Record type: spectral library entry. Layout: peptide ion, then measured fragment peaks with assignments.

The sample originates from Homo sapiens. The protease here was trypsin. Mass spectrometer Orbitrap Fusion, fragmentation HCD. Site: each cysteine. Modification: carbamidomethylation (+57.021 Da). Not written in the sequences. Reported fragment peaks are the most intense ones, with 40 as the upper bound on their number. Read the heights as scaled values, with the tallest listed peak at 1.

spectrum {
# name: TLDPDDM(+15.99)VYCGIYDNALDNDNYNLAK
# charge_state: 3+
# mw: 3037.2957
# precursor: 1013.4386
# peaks
picco 129.102: 0.09 "y1-H2O"
picco 136.075: 0.60 "imm. Y"
picco 143.117: 0.11
picco 178.224: 0.25
picco 178.233: 0.27
picco 187.143: 0.40 "a2"
picco 215.139: 0.08 "b2"
picco 218.149: 0.36 "y2"
picco 230.076: 0.13 "internal DN"
picco 328.113: 0.27 "internal DPD"
picco 330.165: 0.14 "b3"
picco 331.144: 0.09 "internal CGI"
picco 336.817: 0.10
picco 348.120: 0.09
picco 393.140: 0.14 "internal YDN"
picco 445.277: 0.31 "y4"
picco 464.176: 0.10 "internal YDNA"
picco 475.150: 0.17 "internal PDDM(+15.99)"
picco 547.228: 0.12
picco 574.216: 0.43 "internal PDDM(+15.99)V"
picco 609.236: 0.08
picco 722.382: 0.16 "y6"
picco 737.280: 0.08 "internal PDDM(+15.99)VY"
picco 801.832: 0.08
picco 804.312: 0.13 "b7"
picco 823.308: 0.10
picco 832.315: 0.09
picco 856.149: 0.09
picco 903.374: 0.37 "b8"
picco 930.513: 0.09
picco 951.453: 0.40 "y8"
picco 957.373: 0.12
picco 1049.441: 0.13 "y9-NH3"
picco 1050.431: 0.10
picco 1066.480: 1.00 "y9"
picco 1179.561: 0.62 "y10"
picco 1250.595: 0.12 "y11"
picco 1283.488: 0.38 "b11"
picco 1364.644: 0.12 "y12"
picco 1479.664: 0.13 "y13"
}
Est. probability: 99%